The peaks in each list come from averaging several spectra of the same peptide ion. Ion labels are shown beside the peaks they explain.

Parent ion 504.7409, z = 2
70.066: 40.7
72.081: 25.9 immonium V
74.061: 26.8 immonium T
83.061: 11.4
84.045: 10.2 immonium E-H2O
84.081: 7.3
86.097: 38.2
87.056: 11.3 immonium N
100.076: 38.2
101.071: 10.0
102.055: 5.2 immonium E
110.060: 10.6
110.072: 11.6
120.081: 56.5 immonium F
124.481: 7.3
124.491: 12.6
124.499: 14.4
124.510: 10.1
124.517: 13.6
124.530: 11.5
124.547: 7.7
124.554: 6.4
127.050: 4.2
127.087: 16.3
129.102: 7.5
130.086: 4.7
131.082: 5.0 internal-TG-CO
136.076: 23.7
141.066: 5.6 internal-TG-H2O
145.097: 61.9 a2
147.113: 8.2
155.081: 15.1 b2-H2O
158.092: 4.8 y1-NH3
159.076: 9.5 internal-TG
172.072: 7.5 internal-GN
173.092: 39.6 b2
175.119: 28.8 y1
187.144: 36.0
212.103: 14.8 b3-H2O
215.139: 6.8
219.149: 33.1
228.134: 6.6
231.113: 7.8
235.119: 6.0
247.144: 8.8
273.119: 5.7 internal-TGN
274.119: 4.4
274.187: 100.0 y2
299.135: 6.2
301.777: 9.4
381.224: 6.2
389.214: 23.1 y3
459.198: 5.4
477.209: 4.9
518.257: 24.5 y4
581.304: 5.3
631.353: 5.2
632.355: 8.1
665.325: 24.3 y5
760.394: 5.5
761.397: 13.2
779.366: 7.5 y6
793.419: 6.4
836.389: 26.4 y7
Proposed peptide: ATGNFEDVR
Reliability: 99%
Modifications: none
Bonds covered: 7 of 8
Protein's organism: Escherichia coli
Residues the ladder does not order: A1-T2

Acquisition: Sample organism: Escherichia coli. Fragmented by HCD.